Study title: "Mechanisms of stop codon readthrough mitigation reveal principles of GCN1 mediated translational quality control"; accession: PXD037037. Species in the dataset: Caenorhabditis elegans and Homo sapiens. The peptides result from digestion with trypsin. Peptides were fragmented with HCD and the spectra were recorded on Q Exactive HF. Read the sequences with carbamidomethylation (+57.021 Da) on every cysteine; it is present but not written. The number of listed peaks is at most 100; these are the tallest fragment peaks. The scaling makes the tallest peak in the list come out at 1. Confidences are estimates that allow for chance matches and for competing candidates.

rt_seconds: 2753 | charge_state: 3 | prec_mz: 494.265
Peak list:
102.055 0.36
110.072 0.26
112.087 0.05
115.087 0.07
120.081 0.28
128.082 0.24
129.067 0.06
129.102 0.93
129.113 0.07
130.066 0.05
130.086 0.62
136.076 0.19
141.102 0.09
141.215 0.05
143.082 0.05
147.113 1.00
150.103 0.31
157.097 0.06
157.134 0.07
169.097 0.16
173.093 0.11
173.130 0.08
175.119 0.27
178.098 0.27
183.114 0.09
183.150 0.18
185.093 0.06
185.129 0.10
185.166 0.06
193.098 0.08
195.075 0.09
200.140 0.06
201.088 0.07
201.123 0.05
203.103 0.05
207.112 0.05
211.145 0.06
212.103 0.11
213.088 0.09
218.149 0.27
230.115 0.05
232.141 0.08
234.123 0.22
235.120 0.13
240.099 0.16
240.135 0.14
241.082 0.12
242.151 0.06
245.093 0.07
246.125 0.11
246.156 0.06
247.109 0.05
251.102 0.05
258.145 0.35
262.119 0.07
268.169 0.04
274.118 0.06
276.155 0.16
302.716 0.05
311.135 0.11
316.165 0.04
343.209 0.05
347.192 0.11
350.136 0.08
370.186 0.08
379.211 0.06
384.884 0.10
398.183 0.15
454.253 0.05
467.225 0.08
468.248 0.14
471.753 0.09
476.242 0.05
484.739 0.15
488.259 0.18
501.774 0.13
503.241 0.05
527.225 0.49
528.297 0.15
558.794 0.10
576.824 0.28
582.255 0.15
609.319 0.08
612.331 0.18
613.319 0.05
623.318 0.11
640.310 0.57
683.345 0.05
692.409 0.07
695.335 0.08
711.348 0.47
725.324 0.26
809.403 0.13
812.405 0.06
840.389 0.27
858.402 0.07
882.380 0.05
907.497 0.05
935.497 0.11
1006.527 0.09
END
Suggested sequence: QEAPILRPDNEAK [99%]
Modifications: none
Monoisotopic mass: 1479.7682 Da
Bond coverage: 6 of 12
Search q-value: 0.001
Neutral mass: 1479.773 Da
Fragment assignments: y1 +K (147.113), y2 +A (218.149), y3 +E (347.192), y8²⁺ (471.753), y9²⁺ +I (528.297), y10²⁺ +P (576.824), y10³⁺ (384.884), y1-H2O (129.102), y1-NH3 (130.086), y2-H2O (200.140), y2-NH3 (201.123), b2-H2O (240.099), b2-NH3 (241.082), b3-H2O (311.135), b9-H2O²⁺ (501.774), b10-H2O²⁺ (558.794), b11-H2O²⁺ (623.318), a2 (230.115), parent-H2O³⁺ (488.259), int(PILRPD) (692.409), immonium E (102.055), immonium R-NH3 (112.087), immonium R (129.113)